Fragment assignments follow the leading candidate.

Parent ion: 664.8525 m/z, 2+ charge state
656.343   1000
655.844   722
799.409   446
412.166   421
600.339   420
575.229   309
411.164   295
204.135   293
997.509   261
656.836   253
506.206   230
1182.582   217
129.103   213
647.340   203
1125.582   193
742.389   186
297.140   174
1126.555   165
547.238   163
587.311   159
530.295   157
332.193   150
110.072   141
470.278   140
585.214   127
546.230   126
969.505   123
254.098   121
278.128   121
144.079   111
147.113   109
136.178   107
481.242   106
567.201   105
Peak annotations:
* 129.103 = y1-H2O
* 147.113 = y1
* 204.135 = y2
* 332.193 = y3
* 470.278 = b4
* 530.295 = y5
* 587.311 = y6
* 600.339 = y12++
* 655.844 = prec-H2O++
* 656.343 = prec-NH3++
* 742.389 = b7
* 799.409 = b8
* 997.509 = b10
* 1125.582 = b11
* 1182.582 = b12
Peptide: ERLAASNGPTQGK
Estimated probability: 99%
Formula: C54H93N19O20; Monoisotopic mass: 1327.6844 Da; Precursor mass error: +4.5 ppm; Cleavages seen: 7 of 12; Protein match: Quinone-modifying oxidoreductase subunit QmoA (SAMN02745219_03059, A0A1M6L541); Observed mass: 1327.690 Da; Peptide ends: one end was not made by the enzyme

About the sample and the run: Species: Desulfofundulus sp. TPOSR. Sample details: strain: TPOSR (DSM 110707); genome: GCF_011393055.1; material: cells; treatment: lactate (20 mM) as electron donor; time: mid-exponential phase. The peptides come from proteins digested with trypsin. Peptides were fragmented with HCD and the spectra were recorded on Orbitrap Exploris 480.